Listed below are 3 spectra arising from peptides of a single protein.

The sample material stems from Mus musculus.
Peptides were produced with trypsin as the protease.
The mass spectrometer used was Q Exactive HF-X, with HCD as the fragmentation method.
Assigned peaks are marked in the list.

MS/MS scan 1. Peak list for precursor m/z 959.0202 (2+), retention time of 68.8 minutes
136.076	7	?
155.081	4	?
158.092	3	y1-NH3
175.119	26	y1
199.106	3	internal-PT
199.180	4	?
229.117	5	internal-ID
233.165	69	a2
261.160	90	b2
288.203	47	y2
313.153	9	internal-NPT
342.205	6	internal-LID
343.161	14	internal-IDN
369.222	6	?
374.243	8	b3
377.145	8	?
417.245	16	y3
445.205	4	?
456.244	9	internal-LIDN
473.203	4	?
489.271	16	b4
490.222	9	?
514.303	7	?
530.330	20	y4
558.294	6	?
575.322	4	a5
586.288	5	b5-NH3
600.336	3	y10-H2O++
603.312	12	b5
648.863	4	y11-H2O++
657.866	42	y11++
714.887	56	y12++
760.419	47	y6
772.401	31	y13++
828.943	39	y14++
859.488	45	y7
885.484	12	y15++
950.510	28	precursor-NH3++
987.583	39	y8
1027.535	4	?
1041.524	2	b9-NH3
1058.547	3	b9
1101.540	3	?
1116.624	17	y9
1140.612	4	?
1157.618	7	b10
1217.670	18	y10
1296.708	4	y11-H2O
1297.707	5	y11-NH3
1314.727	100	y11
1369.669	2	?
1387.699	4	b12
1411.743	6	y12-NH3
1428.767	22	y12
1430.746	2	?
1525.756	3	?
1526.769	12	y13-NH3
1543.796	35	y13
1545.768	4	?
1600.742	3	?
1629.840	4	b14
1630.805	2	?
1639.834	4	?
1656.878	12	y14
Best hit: FLIDNPTEKVTEIELR (0.99)

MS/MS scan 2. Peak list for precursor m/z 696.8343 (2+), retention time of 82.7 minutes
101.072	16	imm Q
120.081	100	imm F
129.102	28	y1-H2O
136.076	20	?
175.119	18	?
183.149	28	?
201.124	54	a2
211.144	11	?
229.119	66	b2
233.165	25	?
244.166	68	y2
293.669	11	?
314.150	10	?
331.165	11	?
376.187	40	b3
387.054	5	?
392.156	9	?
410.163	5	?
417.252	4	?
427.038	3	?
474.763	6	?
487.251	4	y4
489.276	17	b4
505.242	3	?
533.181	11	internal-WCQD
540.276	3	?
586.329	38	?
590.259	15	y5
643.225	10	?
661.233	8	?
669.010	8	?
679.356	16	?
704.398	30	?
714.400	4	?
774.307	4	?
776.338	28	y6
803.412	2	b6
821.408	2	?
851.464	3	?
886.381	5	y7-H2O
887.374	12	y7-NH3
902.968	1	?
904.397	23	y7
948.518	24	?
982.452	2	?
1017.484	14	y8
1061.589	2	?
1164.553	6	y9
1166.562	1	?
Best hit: DLFIQWCQDPK (0.99)

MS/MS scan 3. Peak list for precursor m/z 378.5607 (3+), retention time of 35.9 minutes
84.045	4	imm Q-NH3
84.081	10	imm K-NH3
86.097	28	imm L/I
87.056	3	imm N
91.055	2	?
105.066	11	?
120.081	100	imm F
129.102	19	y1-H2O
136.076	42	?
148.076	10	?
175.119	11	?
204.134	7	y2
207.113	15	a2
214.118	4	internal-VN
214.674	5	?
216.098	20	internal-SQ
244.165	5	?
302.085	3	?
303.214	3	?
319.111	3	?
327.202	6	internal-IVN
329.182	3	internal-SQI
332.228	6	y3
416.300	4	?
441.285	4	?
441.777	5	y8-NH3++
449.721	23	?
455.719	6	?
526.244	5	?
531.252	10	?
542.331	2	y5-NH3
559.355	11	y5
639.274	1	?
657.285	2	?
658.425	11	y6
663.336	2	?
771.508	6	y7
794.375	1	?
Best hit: FSQIVNLKGK (0.99)

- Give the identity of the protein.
  Cleavage and polyadenylation specificity factor subunit 2 (Cpsf2, O35218).

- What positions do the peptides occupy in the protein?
  FSQIVNLKGK (131-140), DLFIQWCQDPK (340-350), FLIDNPTEKVTEIELR (367-382).

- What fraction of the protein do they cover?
  Together they cover 37 out of 782 residues (5%).